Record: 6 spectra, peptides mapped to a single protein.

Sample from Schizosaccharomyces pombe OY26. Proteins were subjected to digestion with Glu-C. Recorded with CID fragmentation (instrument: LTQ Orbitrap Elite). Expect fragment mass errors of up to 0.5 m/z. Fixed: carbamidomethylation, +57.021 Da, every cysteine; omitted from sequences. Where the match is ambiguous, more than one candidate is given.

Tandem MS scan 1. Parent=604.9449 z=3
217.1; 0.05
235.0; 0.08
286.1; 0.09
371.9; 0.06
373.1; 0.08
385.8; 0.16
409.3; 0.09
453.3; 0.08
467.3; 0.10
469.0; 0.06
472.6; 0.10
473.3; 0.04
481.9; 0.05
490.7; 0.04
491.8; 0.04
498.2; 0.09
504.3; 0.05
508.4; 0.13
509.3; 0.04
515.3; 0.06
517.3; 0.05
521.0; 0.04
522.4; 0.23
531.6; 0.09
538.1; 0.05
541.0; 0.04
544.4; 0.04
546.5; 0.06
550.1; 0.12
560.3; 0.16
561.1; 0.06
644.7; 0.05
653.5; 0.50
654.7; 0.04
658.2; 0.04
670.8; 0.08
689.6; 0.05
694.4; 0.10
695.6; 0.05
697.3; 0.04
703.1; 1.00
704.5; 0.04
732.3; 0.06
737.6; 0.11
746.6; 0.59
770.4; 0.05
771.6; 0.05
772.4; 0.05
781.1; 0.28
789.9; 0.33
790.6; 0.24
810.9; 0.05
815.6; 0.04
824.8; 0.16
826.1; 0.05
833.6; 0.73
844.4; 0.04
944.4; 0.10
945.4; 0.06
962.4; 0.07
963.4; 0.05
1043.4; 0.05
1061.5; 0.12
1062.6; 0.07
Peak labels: 703.1 is b_12++ | 833.6 is b_15++ | 746.6 is b_13++ | 653.5 is b_11++ | 789.9 is b_14++ | 781.1 is b_14-H2O++ | 824.8 is b_15-H2O++ | 560.3 is b_9++ | 385.8 is b_7++ | 508.4 is y_5+ | 737.6 is b_13-H2O++ | 467.3 is b_8++ | 694.4 is y_7+ | 498.2 is b_13+++ | 409.3 is y_4+ | 695.6 is y_7+ isotope | 1043.4 is y_9+ | 217.1 is y_2-H2O+ | 770.4 is b_7+ | 509.3 is y_5+ isotope
Likeliest peptide: HKNYAGVYWGEVSSSE
Conf.: 0.99

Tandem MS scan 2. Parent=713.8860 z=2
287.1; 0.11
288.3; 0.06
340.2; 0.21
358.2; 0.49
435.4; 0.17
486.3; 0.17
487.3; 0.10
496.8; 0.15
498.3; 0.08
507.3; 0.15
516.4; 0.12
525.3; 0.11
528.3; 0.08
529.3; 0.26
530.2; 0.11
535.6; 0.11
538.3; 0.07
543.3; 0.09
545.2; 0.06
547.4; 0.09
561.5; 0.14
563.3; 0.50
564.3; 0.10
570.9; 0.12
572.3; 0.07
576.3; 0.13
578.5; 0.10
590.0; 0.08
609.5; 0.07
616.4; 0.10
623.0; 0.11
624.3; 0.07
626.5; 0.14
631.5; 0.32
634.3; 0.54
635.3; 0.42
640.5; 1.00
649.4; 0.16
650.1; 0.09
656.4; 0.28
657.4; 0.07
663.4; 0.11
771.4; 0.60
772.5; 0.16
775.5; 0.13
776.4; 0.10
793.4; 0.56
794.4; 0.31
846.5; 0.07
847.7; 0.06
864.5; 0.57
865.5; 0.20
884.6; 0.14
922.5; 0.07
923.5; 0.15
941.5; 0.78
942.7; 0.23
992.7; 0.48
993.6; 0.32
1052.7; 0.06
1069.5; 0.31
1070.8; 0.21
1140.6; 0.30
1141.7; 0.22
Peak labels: 640.5 is b_13++ | 941.5 is y_9+ | 771.4 is y_7+ | 864.5 is b_9+ | 793.4 is b_8+ | 634.3 is y_6+ | 563.3 is y_5+ | 358.2 is b_4+ | 992.7 is b_10+ | 993.6 is b_10+ isotope | 1069.5 is y_10+ | 794.4 is b_8+ isotope | 1140.6 is y_11+ | 656.4 is b_7+ | 942.7 is y_9+ isotope | 1141.7 is y_11+ isotope | 340.2 is b_4-H2O+ | 865.5 is b_9+ isotope | 486.3 is b_5+ | 772.5 is y_7+ isotope | 496.8 is b_10++ | 775.5 is b_8-H2O+ | 570.9 is y_11++ | 525.3 is b_6-H2O+ | 663.4 is y_13++ | 287.1 is b_3+ | 564.3 is y_5+ isotope | 547.4 is b_11++ | 543.3 is b_6+ | 657.4 is b_7+ isotope | 846.5 is b_9-H2O+ | 1052.7 is y_10-NH3+ | 545.2 is y_5-H2O+
Likeliest peptide: TGKAKGLHAKTGEE
Conf.: 0.99

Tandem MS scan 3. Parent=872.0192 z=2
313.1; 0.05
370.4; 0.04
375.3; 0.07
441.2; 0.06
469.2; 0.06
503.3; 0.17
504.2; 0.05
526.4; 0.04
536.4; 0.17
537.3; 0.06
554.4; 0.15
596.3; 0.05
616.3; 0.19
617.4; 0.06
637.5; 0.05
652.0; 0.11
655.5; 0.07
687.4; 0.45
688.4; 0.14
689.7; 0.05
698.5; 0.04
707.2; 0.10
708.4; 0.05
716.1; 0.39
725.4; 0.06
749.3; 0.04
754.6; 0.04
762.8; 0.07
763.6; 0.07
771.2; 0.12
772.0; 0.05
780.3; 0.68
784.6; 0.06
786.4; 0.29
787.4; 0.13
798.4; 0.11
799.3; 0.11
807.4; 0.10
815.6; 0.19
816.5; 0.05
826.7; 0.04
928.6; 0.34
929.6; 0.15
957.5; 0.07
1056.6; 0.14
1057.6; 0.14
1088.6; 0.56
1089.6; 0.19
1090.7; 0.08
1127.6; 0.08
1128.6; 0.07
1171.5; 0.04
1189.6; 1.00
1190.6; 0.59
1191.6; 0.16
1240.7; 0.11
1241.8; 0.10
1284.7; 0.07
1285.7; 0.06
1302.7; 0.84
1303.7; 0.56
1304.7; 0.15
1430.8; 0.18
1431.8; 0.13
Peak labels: 1189.6 is y_11+ | 1302.7 is y_12+ | 780.3 is y_14++ | 1190.6 is y_11+ isotope | 1088.6 is y_10+ | 1303.7 is y_12+ isotope | 687.4 is y_6+ | 716.1 is y_13++ | 928.6 is y_9+ | 786.4 is y_7+ | 616.3 is y_5+ | 1089.6 is y_10+ isotope | 815.6 is b_7+ or y_15++ | 1430.8 is y_13+ | 503.3 is y_4+ | 536.4 is b_5-H2O+ | 554.4 is b_5+ | 929.6 is y_9+ isotope | 1056.6 is b_10+ | 688.4 is y_6+ isotope | 1431.8 is y_13+ isotope | 652.0 is y_12++ | 1240.7 is b_12+ | 798.4 is b_7-NH3+ | 1241.8 is b_12+ isotope | 1127.6 is b_11+ | 375.3 is y_3+ | 957.5 is b_9+ | 655.5 is b_6+ | 1284.7 is y_12-H2O+ | 617.4 is y_5+ isotope | 441.2 is b_4+ | 637.5 is b_6-H2O+ | 313.1 is b_3+ | 504.2 is y_4+ isotope | 526.4 is a_5+ | 1171.5 is y_11-H2O+
Likeliest peptide: IAKKLTCAAVAIKRAE
Conf.: 0.99

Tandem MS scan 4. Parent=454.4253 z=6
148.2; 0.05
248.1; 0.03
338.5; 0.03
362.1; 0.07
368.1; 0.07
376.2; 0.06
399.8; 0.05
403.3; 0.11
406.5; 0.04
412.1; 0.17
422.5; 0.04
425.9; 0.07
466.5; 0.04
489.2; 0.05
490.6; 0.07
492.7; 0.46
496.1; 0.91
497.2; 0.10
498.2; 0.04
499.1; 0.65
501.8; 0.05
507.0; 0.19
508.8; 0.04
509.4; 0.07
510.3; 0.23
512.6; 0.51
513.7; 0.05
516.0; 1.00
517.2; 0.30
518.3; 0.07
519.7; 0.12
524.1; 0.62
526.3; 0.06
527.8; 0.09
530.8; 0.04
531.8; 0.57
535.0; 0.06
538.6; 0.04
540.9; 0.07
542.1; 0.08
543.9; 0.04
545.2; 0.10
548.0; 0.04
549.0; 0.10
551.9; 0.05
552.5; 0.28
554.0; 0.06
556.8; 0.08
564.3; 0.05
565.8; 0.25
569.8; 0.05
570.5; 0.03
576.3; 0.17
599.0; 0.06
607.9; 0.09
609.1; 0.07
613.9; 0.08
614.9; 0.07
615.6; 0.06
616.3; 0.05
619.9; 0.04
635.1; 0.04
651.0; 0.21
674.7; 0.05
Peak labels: 516.0 is b_9++ | 531.8 is y_15+++ | 565.8 is b_10++ | 651.0 is b_18+++ | 403.3 is y_3+ | 148.2 is y_1+
Likeliest peptide: AYNKARPQTVVPKAAEPKAALNRVE
Conf.: 0.99

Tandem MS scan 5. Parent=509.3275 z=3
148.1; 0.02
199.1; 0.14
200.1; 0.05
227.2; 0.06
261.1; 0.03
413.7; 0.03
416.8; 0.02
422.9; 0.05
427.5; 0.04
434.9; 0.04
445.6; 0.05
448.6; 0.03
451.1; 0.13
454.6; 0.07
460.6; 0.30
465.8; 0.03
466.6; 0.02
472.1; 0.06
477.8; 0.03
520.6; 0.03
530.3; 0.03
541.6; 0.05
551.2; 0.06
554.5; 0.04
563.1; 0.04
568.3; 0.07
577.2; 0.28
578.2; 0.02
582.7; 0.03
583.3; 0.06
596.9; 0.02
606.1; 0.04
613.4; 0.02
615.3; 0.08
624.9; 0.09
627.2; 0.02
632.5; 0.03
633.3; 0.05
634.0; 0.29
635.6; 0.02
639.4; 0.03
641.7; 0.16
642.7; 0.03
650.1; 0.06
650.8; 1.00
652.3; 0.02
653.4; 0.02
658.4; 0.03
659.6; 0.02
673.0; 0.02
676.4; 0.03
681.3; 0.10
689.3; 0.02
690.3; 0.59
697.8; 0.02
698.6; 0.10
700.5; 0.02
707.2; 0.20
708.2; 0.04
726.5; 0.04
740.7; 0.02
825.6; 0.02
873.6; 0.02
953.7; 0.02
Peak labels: 650.8 is y_12++ | 690.3 is b_13++ | 460.6 is b_13+++ | 707.2 is y_13++ | 641.7 is y_12-H2O++ or y_12-NH3++ | 199.1 is a_2+ | 624.9 is b_12-NH3++ or b_12-H2O++ | 615.3 is y_11++ | 227.2 is b_2+ | 554.5 is b_5+ | 434.9 is b_8++ | 261.1 is y_2+ | 530.3 is y_5+ | 658.4 is y_6+ | 148.1 is y_1+ | 653.4 is b_6+ | 873.6 is y_8+
Likeliest peptide: LLAKKVSKKPATLE
Conf.: 0.99

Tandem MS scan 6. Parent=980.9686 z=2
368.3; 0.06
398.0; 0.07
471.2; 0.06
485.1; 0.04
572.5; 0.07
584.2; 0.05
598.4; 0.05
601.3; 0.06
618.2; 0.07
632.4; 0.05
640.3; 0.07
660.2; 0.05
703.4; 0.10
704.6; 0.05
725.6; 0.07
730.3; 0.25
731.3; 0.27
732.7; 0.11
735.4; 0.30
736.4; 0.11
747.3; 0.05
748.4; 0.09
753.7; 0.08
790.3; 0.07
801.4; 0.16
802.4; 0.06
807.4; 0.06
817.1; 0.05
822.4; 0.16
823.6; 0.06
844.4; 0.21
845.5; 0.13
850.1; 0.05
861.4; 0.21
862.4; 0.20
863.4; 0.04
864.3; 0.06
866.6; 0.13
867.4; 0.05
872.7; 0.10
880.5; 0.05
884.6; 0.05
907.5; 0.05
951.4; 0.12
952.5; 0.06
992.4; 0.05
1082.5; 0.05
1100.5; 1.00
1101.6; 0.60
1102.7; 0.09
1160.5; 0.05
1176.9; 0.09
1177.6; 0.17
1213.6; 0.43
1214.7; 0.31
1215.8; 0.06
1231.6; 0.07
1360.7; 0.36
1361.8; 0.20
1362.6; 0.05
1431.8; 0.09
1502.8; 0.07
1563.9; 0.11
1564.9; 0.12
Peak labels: 1100.5 is y_10+ | 1101.6 is y_10+ isotope | 1213.6 is y_11+ | 1360.7 is y_12+ | 1214.7 is y_11+ isotope | 731.3 is b_7-NH3+ | 730.3 is y_6+ or b_7-H2O+ | 844.4 is b_8-NH3+ | 861.4 is b_8+ | 1361.8 is y_12+ isotope | 801.4 is y_7+ | 845.5 is b_8-NH3+ isotope | 951.4 is y_9-H2O+ | 1564.9 is b_15+ isotope | 1563.9 is b_15+ | 1431.8 is y_13+ | 748.4 is b_7+ | 1502.8 is y_14+ | 1231.6 is b_12+ | 601.3 is b_6+ | 802.4 is y_7+ isotope | 1082.5 is y_10-H2O+ | 992.4 is b_9+ | 1160.5 is b_11+ | 907.5 is b_17++
Likeliest peptide: ALNCAAFIMPAAKGFYSE
Conf.: 0.99

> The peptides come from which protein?
Probable pyruvate decarboxylase Pdc101 (pdc101, Q92345).

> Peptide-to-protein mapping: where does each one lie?
IAKKLTCAAVAIKRAE (133-148), ALNCAAFIMPAAKGFYSE (241-258), HKNYAGVYWGEVSSSE (260-275), LLAKKVSKKPATLE (337-350), AYNKARPQTVVPKAAEPKAALNRVE (351-375), TGKAKGLHAKTGEE (506-519).

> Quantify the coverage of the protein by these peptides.
103 of the 569 residues, or 18%.